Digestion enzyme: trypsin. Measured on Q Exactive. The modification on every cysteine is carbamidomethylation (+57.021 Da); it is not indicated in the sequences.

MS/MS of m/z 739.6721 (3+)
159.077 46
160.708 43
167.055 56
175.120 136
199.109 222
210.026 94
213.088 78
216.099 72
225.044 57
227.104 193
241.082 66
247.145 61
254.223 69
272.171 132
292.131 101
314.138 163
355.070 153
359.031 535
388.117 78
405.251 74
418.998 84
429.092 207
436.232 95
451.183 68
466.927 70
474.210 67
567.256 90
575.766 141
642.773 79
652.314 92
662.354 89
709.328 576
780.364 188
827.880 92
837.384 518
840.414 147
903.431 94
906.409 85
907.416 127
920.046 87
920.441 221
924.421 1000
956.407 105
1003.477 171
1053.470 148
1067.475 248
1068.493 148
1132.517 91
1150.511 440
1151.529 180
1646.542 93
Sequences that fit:
1. KIYQEEEM(ox)PESGAGSEFNR: confident, 99%
Molecular formula: C93H141N25O36S
Fragment ions:
  175.120 y1
  436.232 y3
  652.314 y5
  709.328 y6
  780.364 y7
  837.384 y8
  924.421 y9
  1053.470 y10
  1150.511 y11
  575.766 y11 2+
  405.251 b3
  662.354 b5
  920.441 b7
  1067.475 b8
  906.409 y9-H2O
  1132.517 y11-H2O
  567.256 y11-NH3 2+
  1003.477 b8-CH4SO
  956.407 b17-NH3 2+
  199.109 int. PE-CO
  216.099 int. SGA
  227.104 int. PE
  292.131 int. YQ
  314.138 int. PES